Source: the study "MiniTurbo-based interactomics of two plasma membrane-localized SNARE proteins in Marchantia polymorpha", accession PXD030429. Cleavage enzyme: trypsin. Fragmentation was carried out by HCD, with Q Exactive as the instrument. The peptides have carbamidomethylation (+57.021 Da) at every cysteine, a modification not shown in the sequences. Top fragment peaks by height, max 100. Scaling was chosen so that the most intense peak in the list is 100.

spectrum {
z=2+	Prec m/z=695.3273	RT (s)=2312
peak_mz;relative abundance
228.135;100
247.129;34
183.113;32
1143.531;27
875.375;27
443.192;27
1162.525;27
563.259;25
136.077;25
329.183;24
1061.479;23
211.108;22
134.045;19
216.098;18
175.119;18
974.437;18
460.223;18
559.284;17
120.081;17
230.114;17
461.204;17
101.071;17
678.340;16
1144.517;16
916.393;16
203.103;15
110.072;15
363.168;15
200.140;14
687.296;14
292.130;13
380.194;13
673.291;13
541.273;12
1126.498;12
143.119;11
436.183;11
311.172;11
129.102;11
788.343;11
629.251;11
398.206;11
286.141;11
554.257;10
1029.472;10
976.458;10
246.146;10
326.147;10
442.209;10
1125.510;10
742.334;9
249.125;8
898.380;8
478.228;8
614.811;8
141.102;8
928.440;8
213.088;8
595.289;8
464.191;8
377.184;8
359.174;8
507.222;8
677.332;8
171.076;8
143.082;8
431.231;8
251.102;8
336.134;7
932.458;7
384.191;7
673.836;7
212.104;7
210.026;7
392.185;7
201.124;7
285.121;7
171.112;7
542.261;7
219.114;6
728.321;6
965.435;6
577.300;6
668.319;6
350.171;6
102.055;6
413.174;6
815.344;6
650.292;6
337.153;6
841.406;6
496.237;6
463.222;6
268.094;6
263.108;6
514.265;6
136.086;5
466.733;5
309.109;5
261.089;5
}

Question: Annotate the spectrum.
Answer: 134.045 -> y1 +D, 247.129 -> y2 +L, 687.296 -> y6, 788.343 -> y7 +T, 875.375 -> y8 +S, 974.437 -> y9 +V, 1061.479 -> y10 +S, 1162.525 -> y11 +T, 228.135 -> b2 +LN, 329.183 -> b3 +T, 1143.531 -> b11, 1144.517 -> y11-18, 211.108 -> b2-17, 311.172 -> b3-18, 398.206 -> b4-18, 1125.510 -> b11-18, 1126.498 -> b11-17, 563.259 -> b11-18^2+, 200.140 -> a2, 326.147 -> int. STH, 102.055 -> imm(E), 110.072 -> imm(H)

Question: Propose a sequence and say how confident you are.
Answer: LNTSVSTHSSELD
Assignment confidence: 99%